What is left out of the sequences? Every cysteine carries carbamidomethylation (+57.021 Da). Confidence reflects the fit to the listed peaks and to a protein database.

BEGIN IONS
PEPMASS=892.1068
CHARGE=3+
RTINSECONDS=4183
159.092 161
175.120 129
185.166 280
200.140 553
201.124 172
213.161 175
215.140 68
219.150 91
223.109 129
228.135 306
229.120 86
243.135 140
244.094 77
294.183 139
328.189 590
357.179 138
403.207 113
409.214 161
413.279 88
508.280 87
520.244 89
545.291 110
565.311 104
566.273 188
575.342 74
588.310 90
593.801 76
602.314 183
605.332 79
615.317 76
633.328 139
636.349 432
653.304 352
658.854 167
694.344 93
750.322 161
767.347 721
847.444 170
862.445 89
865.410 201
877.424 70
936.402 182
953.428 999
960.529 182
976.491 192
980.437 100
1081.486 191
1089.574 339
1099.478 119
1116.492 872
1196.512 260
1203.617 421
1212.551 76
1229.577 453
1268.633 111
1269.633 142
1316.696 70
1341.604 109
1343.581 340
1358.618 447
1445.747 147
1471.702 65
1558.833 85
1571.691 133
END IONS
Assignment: NIVTHAPNLENIELYWNSYNNR, 0.99
Mods: none; Monoisotopic mass: 2673.2936 Da; Error: +1.9 ppm; Share of listed intensity explained: 67%; Cleavages seen: 16 of 21; Protein's organism: Zalophus californianus
Ion assignments: imm. W 159.09 | y1 175.12 | a2 200.14 | internal VT 201.12 | internal LE-CO 215.14 | b2 228.14 | internal LE 243.14 | internal EN 244.09 | internal NLE 357.18 | y3 403.21 | b10^2 545.29 | b5 565.31 | y4 566.27 | b11-NH3^2 593.80 | b11^2 602.31 | b6 636.35 | y5 653.30 | b12^2 658.85 | y6-NH3 750.32 | y6 767.35 | b8 847.44 | y7-NH3 936.40 | y7 953.43 | b9 960.53 | b10 1089.57 | y8 1116.49 | b11 1203.62 | y9-NH3 1212.55 | y9 1229.58 | b12 1316.70 | y10-NH3 1341.60 | y10 1358.62 | b13 1445.75 | y11 1471.70 | b14 1558.83
Another precursor seems to contribute: VIDIFDTDGNGEVDFK, charge 2, m/z 892.43; its peaks: b2 213.16 | y2 294.18 | b3 328.19 | y4 508.28 | y6 694.34 | y8 865.41 | y9 980.44 | y10 1081.49 | y11 1196.51 | y12 1343.58 | y14 1571.69

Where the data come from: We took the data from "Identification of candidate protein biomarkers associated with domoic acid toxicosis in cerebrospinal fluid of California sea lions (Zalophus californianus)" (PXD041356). Origin (species): Zalophus californianus. Sample conditions: material: cerebrospinal fluid; setting: stranded animals in rehabilitation, collected post-mortem. The digestion used trypsin. Spectra were acquired on Orbitrap Fusion Lumos.